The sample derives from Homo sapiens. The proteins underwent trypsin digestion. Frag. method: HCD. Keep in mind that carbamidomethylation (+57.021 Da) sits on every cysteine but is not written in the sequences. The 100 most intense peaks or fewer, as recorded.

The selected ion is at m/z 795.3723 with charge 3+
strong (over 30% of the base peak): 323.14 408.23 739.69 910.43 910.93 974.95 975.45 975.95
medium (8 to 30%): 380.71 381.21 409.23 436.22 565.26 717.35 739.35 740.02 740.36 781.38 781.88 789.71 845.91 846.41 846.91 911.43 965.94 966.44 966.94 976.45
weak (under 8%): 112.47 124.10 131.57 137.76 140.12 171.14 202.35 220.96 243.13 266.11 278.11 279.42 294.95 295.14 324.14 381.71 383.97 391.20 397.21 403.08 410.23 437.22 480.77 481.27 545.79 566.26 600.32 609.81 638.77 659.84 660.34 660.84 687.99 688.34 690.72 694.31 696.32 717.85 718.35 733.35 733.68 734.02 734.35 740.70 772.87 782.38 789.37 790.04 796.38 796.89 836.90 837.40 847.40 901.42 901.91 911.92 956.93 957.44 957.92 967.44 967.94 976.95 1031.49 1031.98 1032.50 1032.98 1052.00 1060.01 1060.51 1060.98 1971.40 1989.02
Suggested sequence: [Gln->pyro-Glu]-QGPGLEEEQDTQESLPSSTGRR (prob. 90%)
Modifications: cyclisation to pyroglutamate on the N-terminus; Elemental formula: C96H154N30O41; Calculated mass: 2383.0888 Da; From protein: Serine/threonine-protein kinase SIK1 (SIK1, P57059); Position in protein: 450-471; Species: Homo sapiens; Observed mass: 2383.095 Da
Ions assigned: internal LE at 243.13; b3 at 266.11; a4 at 295.14; b4 at 323.14; b4 isotope at 324.14; y7++ at 380.71; y7++ isotope at 381.21; y7++ 2nd isotope at 381.71; internal PGLE at 397.21; a5 at 408.23; a5 isotope at 409.23; a5 2nd isotope at 410.23; b5 at 436.22; b5 isotope at 437.22; y9++ at 480.77; y9++ isotope at 481.27; b6 at 565.26; b6 isotope at 566.26; y12++ at 659.84; y12++ isotope at 660.34; y12++ 2nd isotope at 660.84; b7 at 694.31; y13++ at 717.35; y13++ isotope at 717.85; y13++ 2nd isotope at 718.35; y20+++ at 739.35; y20+++ isotope at 739.69; y20+++ 2nd isotope at 740.02; y20+++ 3rd isotope at 740.36; y14-NH3++ at 772.87; y14++ at 781.38; y14++ isotope at 781.88; y14++ 2nd isotope at 782.38; prec-H2O+++ at 789.37; prec-H2O+++ isotope at 789.71; prec-H2O+++ 2nd isotope at 790.04; y15-H2O++ at 836.90; y15-NH3++ at 837.40; y15++ at 845.91; y15++ isotope at 846.41; y15++ 2nd isotope at 846.91; y15++ 3rd isotope at 847.40; y16-H2O++ at 901.42; y16-NH3++ at 901.91; y16++ at 910.43; y16++ isotope at 910.93; y16++ 2nd isotope at 911.43; y17-H2O++ at 965.94; y17-NH3++ at 966.44; y17-NH3++ isotope at 966.94; y17-NH3++ 2nd isotope at 967.44; y17-NH3++ 3rd isotope at 967.94; y17++ at 974.95; y17++ isotope at 975.45; y17++ 2nd isotope at 975.95; y17++ 3rd isotope at 976.45; y18++ at 1031.49; y19++ at 1060.01